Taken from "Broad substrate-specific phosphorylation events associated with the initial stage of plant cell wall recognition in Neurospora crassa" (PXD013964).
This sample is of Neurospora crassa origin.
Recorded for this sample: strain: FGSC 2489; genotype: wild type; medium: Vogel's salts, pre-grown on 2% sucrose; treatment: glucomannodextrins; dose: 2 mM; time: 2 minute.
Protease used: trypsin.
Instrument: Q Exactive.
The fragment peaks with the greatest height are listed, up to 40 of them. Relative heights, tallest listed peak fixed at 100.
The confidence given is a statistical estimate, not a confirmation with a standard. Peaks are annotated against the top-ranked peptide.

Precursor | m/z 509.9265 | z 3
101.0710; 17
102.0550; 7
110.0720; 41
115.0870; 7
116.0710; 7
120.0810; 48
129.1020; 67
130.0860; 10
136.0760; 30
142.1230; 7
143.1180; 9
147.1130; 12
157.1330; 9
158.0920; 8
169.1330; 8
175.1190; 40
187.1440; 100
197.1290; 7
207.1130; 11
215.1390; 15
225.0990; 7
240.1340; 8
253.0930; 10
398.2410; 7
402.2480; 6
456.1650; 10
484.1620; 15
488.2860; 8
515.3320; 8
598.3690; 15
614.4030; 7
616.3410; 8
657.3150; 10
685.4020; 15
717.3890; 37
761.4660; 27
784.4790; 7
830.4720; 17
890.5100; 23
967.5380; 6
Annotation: 175.1190 is y1+ +R | 488.2860 is y4+ +ALE | 616.3410 is y5+ +Q | 717.3890 is y6+ +T | 830.4720 is y7+ +I | 967.5380 is y8+ +H | 657.3150 is y11++ +AC(+57.02)D | 215.1390 is b2+ +TI | 158.0920 is y1-NH3+ | 197.1290 is b2-H2O+ | 187.1440 is a2+ | 225.0990 is int(DH-CO) | 253.0930 is int(DH) | 484.1620 is int(AC(+57.02)DH) | 101.0710 is imm. Q | 102.0550 is imm. E | 110.0720 is imm. H
Matches:
* TIAC(+57.02)DHITQALER, probability 0.99
Mods: carbamidomethylation on C4
Chemical formula: C63H106N20O22S
Calculated monoisotopic mass: 1526.7511 Da
Precursor error: +4.3 ppm
Explained intensity: 50%
Bond coverage: 7 of 12
Taxon: Neurospora crassa